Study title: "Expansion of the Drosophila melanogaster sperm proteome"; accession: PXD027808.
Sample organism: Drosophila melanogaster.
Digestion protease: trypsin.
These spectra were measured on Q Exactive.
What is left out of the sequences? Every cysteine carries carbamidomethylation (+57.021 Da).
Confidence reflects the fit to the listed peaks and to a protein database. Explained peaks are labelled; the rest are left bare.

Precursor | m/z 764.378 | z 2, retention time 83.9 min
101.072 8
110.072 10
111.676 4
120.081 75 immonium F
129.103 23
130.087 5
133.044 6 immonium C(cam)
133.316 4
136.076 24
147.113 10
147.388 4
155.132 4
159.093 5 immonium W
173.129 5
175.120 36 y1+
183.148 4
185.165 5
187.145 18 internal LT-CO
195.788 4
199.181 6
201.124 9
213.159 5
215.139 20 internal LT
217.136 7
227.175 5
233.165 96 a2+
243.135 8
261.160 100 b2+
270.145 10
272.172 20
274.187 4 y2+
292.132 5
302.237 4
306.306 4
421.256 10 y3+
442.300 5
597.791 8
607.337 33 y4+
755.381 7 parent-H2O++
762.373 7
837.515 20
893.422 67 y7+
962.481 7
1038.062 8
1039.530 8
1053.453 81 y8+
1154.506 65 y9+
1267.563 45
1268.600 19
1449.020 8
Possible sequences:
#1 LFLTCGNDWFVR [0.90]
Monoisotopic mass: 1526.7340 Da | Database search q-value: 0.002